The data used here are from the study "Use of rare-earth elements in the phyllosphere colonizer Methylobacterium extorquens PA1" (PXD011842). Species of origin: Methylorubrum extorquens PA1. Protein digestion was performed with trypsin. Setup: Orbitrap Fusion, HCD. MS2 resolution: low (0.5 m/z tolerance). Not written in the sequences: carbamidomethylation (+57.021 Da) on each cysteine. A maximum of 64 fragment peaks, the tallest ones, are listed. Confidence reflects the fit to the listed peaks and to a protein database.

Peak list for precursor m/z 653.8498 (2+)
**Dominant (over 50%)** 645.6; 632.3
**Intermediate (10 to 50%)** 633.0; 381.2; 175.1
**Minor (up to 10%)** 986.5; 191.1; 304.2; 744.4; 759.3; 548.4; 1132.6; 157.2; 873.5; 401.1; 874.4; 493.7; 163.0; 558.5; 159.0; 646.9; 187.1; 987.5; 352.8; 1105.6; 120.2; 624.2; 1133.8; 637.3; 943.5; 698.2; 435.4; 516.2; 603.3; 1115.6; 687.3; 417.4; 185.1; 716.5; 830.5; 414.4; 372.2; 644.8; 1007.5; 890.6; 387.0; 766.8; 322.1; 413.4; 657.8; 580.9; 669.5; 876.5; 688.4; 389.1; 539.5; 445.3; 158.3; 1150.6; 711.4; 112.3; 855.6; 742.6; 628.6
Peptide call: [Carbamyl]-FILEGRFPER
ID confidence: 0.90
Modifications: carbamylation on the N-terminus | Molecular formula: C60H91N17O16 | Calculated monoisotopic mass: 1305.6830 Da | Precursor error: +1.6 ppm | Explained intensity: 30% | Cleavages seen: 7 of 9 | Organism: Methylorubrum extorquens
Peak labels: Imm-F at 120.2; a1 at 163.0; y1 at 175.1; b1 at 191.1; y2 or b2 at 304.2; y5++ at 352.8; y6++ at 381.2; y3 at 401.1; b3 at 417.4; y4 at 548.4; b5 at 603.3; y5-NH3 at 687.3; y6-NH3 at 744.4; b6 at 759.3; y7-NH3 at 873.5; y7 at 890.6; b8-NH3 or y8-NH3 at 986.5; b9-NH3 at 1115.6; b9 at 1132.6